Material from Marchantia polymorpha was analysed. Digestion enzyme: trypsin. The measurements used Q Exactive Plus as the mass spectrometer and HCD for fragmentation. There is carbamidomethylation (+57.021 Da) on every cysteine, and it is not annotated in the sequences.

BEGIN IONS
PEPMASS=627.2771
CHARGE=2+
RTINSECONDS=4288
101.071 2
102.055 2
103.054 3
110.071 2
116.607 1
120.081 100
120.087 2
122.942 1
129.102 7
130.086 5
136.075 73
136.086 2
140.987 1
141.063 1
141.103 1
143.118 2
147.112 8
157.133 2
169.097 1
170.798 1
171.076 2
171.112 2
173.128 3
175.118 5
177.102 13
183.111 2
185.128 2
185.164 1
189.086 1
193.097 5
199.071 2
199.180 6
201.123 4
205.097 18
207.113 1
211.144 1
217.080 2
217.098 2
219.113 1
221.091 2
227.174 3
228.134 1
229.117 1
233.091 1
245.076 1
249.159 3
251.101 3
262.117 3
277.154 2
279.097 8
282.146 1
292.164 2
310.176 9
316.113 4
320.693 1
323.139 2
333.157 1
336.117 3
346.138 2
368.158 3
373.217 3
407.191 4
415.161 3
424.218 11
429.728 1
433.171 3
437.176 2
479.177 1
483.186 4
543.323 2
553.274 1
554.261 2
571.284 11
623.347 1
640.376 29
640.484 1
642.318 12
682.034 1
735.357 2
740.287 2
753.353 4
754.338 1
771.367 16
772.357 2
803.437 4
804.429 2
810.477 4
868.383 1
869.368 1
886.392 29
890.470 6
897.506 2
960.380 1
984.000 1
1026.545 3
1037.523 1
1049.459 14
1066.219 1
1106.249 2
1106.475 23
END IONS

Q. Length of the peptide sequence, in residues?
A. The peptide is 10 residues long.

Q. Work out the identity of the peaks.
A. y1 +K (147.112) | y2 +Y (310.176) | y3 +N (424.218) | y4 +F (571.284) | y5 +A (642.318) | y6 +E (771.367) | y7 +D (886.392) | y8 +Y (1049.459) | y9 +G (1106.475) | b2 +FG (205.097) | b3 +Y (368.158) | b4 +D (483.186) | y1-H2O (129.102) | y1-NH3 (130.086) | y2-H2O (292.164) | y3-NH3 (407.191) | y4-H2O (553.274) | y4-NH3 (554.261) | y6-H2O (753.353) | y6-NH3 (754.338) | y7-H2O (868.383) | y7-NH3 (869.368) | a2 (177.102) | internal-GY-CO (193.097) | internal-DE-CO (217.080) | internal-AF (219.113) | internal-GY (221.091) | internal-DE (245.076) | internal-YD-CO (251.101) | internal-FN (262.117) | internal-YD (279.097) | internal-DEA (316.113) | internal-AFN (333.157) | internal-GYD (336.117) | internal-YDEA (479.177) | imm. E (102.055) | imm. F (120.081) | imm. Y (136.075)

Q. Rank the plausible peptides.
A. FGYDEAFNYK [0.99]

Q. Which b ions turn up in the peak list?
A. b2, b3 and b4.

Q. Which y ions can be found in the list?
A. y1, y2, y3, y4, y5, y6, y7, y8 and y9.

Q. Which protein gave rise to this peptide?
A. Enoyl reductase (ER) domain-containing protein (Mp_1g20080, A0AAF6AS50), residues 256 to 265 (shared; other genes: 1).